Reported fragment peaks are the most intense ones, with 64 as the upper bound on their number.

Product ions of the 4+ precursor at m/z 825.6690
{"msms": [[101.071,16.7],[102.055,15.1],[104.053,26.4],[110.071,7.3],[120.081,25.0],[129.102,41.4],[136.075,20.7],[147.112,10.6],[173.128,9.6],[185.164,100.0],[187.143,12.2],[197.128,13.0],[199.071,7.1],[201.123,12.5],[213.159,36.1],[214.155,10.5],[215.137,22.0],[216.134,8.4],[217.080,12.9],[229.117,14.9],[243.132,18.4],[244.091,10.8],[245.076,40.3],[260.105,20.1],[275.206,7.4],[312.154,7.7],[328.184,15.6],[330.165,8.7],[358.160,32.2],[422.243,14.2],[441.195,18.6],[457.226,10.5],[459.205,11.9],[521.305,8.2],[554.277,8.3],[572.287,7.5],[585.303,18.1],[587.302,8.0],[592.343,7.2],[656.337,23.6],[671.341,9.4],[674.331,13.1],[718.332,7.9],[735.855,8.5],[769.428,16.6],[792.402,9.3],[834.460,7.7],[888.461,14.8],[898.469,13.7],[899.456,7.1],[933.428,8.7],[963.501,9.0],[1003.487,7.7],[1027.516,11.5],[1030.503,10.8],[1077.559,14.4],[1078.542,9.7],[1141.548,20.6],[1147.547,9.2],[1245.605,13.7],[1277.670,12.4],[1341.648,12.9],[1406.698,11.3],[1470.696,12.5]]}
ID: VLDELTLSKTDLEMQIESLNEELAYM[Oxidation]KK (prob. 99%)
Mods: oxidation on M26
Chemical formula: C143H239N33O51S2
Precursor error: -2.9 ppm
Backbone bonds with an ion: 15 of 27
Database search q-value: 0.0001
Source protein: Keratin, type I cytoskeletal 13 (KRT13, P13646)
Organism: Homo sapiens
Order not fixed by the main ion series: V1-L2, L5-Q15, S18-L19
Fragment ions: 185.16 is a2 | 129.10 is y1-H2O | 245.08 is DE internal | 213.16 is b2 | 358.16 is LDE internal | 104.05 is imm M | 656.34 is y5 | 215.14 is LT internal | 136.08 is imm Y | 1141.55 is y9 | 260.11 is MQ internal | 243.13 is EL internal | 585.30 is y4 | 101.07 is imm Q | 769.43 is y6 | 328.18 is b3 | 102.06 is imm E | 229.12 is LD internal | 1077.56 is y9-CH4SO | 422.24 is y3 | 898.47 is y7 | 197.13 is LT-H2O internal | 217.08 is TD internal | 1341.65 is y11 | 201.12 is LS internal | 1470.70 is y12 | 1277.67 is y11-CH4SO | 187.14 is LT-CO internal | 459.21 is DELT internal | 1027.52 is y8 | 244.09 is NE internal | 147.11 is y1 | 457.23 is b4 | 173.13 is LS-CO internal | 671.34 is y11 2+ | 792.40 is y13 2+ | 330.17 is TDL internal | 735.86 is y12 2+ | 216.13 is SK internal | 521.31 is y4-CH4SO | 312.15 is TDL-H2O internal | 275.21 is y2 | 592.34 is y5-CH4SO | 199.07 is TD-H2O internal

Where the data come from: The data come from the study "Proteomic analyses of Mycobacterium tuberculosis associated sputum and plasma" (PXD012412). The study's record names Mycobacterium tuberculosis and Homo sapiens. Sample details: extract: FASP tryptic digest. The proteins underwent trypsin digestion. Fragmentation was carried out by HCD, with Q Exactive as the instrument.